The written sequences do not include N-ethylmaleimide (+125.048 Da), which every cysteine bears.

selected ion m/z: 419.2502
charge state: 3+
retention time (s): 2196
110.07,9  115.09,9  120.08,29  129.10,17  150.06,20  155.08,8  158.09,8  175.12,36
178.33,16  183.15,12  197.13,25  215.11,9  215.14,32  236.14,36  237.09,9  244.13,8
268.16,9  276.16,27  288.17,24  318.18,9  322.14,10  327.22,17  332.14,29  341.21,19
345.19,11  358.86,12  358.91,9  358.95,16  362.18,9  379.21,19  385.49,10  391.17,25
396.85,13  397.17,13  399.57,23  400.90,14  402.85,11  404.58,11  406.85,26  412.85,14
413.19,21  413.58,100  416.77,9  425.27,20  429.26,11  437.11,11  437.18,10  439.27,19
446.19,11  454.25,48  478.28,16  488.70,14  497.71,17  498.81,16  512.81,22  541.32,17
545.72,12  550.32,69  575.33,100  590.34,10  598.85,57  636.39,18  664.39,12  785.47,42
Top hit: RGTRPLPVFGR
Match probability: 99%
Close rivals: nothing close
Mods: none | Chemical formula: C56H94N20O13 | Calculated monoisotopic mass: 1254.7309 Da | Matched intensity: 51% | Cleavages seen: 8 of 10 | Precursor neutral mass: 1254.729 Da | Residues the ladder does not order: G2-T3, P5-L6
Fragment matches: precursor-NH3^3 = 413.58; y5 = 575.33; y10^2 = 550.32; b4-NH3 = 454.25; y7 = 785.47; y1 = 175.12; b4^2 = 236.14; Imm-F = 120.08; b5-NH3^2 = 276.16; PV internal = 197.13; y5^2 = 288.17; b9^2 = 512.81; b8^2 = 439.27; b6^2 = 341.21; y3 = 379.21; b10^2 = 541.32; y4 = 478.28; b6-NH3 = 664.39; y2-NH3 = 215.11; y3-NH3 = 362.18; b3^2 = 158.09

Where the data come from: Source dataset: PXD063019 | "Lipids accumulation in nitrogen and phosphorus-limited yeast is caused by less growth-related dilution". Organisms in this study: Yarrowia lipolytica and Rhodotorula toruloides. The study tests whether lipid accumulation in nitrogen- or phosphorus-limited oleaginous yeasts comes from higher lipid biosynthetic flux or from less dilution by growth, using 13C-glucose tracing and quantitative proteomics in Rhodotorula toruloides and Yarrowia lipolytica. These runs are label-free, absolute-quantification proteomics of R. toruloides lysate spiked with the UPS2 standard and fractionated by reverse-phase HPLC. Conditions of this sample: strain: IFO0880; material: cells; method: label-free data-dependent acquisition, Orbitrap Fusion Lumos. Protein cleavage by trypsin. Acquired with HCD fragmentation.